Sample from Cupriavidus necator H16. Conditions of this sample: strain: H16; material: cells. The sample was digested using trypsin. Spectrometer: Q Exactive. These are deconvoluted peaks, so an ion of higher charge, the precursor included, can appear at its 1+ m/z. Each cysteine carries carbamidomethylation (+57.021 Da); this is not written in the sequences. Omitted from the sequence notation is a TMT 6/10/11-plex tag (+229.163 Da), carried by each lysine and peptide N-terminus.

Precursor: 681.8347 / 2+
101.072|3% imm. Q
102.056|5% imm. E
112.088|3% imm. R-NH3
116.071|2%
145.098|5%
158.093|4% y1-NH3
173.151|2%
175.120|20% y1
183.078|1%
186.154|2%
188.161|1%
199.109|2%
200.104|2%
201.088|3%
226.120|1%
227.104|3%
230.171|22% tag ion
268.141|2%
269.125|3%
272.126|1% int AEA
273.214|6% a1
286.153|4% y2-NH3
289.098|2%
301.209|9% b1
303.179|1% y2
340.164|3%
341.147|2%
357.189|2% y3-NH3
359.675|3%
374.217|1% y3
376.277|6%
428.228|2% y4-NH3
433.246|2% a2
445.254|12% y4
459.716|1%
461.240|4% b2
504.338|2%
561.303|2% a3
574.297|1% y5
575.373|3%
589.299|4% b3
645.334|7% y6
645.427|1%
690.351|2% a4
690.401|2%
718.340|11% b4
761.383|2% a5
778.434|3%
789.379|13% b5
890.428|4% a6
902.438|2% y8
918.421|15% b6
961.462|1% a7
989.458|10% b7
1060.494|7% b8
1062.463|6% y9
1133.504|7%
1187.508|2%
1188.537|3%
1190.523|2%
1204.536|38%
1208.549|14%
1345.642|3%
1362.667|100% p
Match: ACQEAEAAQR
Confidence in the match: 99%
Modifications: only the fixed ones; Molecular formula: C51[13C]4H92N17[15N]O20S; Theoretical neutral mass: 1361.6561 Da; Precursor error: -0.9 ppm; Protein: Uncharacterized protein (H16_A0992, Q0KCY6); Location: 39-48; Organism: Cupriavidus necator